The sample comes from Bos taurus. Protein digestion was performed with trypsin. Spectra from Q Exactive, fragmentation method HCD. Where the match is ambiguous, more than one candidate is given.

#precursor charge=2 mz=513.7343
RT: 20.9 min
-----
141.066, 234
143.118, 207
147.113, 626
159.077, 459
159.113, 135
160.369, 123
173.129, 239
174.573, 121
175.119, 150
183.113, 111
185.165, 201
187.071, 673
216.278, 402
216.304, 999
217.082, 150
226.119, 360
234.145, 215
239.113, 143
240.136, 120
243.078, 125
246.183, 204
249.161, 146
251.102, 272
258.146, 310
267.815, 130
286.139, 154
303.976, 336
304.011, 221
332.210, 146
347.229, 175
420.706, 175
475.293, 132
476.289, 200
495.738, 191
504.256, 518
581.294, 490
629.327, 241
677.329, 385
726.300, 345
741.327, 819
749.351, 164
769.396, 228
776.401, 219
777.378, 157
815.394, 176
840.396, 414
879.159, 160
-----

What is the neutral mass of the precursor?
First m/z − 1.00728, then × 2: 1025.454 Da.

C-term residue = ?
K = lysine.

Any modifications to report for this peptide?
Yes, modified as follows: carbamidomethylation on C4 and oxidation on M6.

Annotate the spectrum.
147.113 y1, 234.145 y2, 347.229 y3, 581.294 y5, 741.327 y6, 840.396 y7, 420.706 y7²⁺, 187.071 b2, 286.139 b3, 677.329 y6-CH4SO, 776.401 y7-CH4SO, 159.077 a2, 258.146 a3

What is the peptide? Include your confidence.
GEVC(cam)SM(ox)ISK
Certainty: very high
Other contenders: nothing close